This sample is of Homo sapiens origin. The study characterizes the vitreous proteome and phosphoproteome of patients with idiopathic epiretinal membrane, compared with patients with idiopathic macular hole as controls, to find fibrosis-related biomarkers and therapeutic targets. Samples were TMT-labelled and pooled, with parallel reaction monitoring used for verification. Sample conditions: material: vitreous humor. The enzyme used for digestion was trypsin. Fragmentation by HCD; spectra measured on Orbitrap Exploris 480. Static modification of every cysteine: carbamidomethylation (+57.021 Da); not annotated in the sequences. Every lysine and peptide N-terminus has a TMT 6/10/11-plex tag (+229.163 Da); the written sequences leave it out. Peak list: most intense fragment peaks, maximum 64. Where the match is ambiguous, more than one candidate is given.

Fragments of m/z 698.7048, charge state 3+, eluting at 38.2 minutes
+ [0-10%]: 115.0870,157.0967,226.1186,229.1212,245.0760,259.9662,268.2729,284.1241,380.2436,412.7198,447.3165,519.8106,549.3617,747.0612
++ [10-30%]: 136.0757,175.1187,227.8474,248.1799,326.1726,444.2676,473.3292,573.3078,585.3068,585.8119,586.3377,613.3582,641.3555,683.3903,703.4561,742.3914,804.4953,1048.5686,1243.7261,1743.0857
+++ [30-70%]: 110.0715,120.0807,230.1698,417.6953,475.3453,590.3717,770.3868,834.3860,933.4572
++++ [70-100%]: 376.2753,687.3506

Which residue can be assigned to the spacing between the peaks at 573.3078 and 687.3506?
A gap of 114.0428 fits asparagine (N), residue mass 114.0429.

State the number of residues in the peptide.
The peptide has 14 residues.

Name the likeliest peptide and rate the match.
VDENM(ox)VIDETLDVK (prob. 0.99)

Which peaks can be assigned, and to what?
376.28 y1
475.35 y2
590.37 y3
703.46 y4
804.50 y5
1048.57 y7
444.27 b2
573.31 b3
687.35 b4
834.39 b5
933.46 b6
770.39 b5-CH4SO
245.08 internal DE
230.17 tag ion

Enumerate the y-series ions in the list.
y1, y2, y3, y4, y5 and y7.

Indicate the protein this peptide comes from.
Amyloid beta precursor like protein 2 (APLP2, Q06481), residues 649 to 662.

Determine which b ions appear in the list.
b2, b3, b4, b5 and b6.